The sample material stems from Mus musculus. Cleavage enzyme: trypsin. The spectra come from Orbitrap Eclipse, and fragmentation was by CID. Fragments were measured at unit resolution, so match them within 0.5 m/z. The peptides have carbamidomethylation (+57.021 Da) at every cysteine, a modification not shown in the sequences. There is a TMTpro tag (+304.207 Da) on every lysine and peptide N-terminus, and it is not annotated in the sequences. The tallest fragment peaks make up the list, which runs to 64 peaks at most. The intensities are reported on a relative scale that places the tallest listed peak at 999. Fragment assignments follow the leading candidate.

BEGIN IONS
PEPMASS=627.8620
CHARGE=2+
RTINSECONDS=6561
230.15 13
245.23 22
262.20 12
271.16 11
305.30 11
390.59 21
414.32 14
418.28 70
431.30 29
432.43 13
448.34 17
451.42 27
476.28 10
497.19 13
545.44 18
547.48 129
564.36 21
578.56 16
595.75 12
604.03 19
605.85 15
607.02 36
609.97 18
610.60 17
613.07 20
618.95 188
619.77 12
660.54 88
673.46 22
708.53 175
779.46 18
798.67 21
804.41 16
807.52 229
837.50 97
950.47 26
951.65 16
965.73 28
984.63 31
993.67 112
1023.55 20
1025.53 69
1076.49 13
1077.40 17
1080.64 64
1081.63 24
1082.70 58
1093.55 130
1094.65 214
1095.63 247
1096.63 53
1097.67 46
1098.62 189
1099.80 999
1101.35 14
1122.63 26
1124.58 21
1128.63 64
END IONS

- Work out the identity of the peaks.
  262.20	y2 +SR
448.34	y3 +W
708.53	y5 +LF
837.50	y6 +E
418.28	b1 +L
547.48	b2 +E
660.54	b3 +L
807.52	b4 +F
993.67	b5 +W
1080.64	b6 +S
245.23	y2-NH3
431.30	y3-NH3
965.73	a5
618.95	prec-H2O^2
1081.63	b6 iso1

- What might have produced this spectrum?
  LELFWSR
Estimated probability: 0.99
Close rivals: none